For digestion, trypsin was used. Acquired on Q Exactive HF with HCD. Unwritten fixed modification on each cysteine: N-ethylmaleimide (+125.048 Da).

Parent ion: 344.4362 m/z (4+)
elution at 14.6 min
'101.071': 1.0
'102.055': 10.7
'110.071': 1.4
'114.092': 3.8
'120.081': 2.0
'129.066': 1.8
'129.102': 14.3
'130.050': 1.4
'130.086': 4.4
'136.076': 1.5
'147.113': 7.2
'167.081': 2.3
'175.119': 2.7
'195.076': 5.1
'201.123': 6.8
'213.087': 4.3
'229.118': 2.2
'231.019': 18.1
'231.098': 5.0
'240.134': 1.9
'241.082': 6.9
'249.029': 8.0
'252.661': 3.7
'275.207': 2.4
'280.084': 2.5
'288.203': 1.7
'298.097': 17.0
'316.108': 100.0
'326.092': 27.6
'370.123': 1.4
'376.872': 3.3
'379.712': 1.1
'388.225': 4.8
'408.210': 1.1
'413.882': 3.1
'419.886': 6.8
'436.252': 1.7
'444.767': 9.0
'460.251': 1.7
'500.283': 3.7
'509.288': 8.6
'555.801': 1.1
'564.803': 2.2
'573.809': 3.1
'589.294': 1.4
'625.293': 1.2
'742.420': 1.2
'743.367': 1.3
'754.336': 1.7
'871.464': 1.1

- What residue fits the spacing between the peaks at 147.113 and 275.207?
  Spacing 128.094 -> lysine (K), residue mass 128.095.

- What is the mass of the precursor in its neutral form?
  Mass (neutral) 1373.716 Da, computed as (m/z − 1.00728) × 4.

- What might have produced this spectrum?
  VEEELRDTQKK (very high)

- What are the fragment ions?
  101.071: Imm-Q
102.055: Imm-E
129.102: y1-H2O
130.086: y1-NH3
147.113: y1
201.123: a2
229.118: b2
252.661: y4++
275.207: y2
379.712: y6-NH3++
388.225: y6++
436.252: y7-NH3++
444.767: y7++
500.283: y8-H2O++
509.288: y8++
564.803: y9-H2O++
573.809: y9++